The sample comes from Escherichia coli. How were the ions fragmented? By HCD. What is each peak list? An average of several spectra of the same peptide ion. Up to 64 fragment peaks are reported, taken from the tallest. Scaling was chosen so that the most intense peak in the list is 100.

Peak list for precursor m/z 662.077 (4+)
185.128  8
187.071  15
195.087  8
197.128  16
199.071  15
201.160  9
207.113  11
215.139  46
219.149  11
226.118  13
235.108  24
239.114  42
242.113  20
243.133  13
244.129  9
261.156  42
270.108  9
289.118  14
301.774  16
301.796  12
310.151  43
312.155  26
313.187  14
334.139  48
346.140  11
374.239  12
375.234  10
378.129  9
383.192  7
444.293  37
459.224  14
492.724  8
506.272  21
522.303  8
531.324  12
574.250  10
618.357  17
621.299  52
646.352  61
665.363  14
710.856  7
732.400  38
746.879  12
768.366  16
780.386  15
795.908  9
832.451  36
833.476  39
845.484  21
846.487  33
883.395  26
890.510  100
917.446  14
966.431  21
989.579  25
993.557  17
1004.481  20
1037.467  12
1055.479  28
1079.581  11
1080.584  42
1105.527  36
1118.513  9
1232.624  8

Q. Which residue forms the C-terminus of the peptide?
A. K (lysine).

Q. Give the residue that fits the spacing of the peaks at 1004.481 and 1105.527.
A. The distance between the peaks is 101.046, which fits the residue mass of threonine (T), 101.048.

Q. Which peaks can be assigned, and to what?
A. 261.156 [y(2)], 374.239 [y(3)], 665.363 [y(6)], 780.386 [y(7)], 917.446 [y(8)], 459.224 [y(8)++], 1004.481 [y(9)], 1105.527 [y(10)], 1232.624 [y(11)], 710.856 [y(13)++], 795.908 [y(15)++], 239.114 [b(2)], 310.151 [b(3)], 506.272 [b(5)], 621.299 [b(6)], 768.366 [b(7)], 883.395 [b(8)], 492.724 [b(9)++], 1055.479 [b(10)], 244.129 [y(2)-NH3], 966.431 [b(9)-H2O], 1037.467 [b(10)-H2O], 312.155 [int PVD], 378.129 [int DFD], 383.192 [int APVD], 574.250 [int PVDFD]

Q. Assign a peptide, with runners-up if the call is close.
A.
1. THAPVDFDTAVASTI[+14.0157]TSHDAGYINK, 99%

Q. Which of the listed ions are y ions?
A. y2, y3, y6, y7, y8, y9, y10, y11, y13 and y15.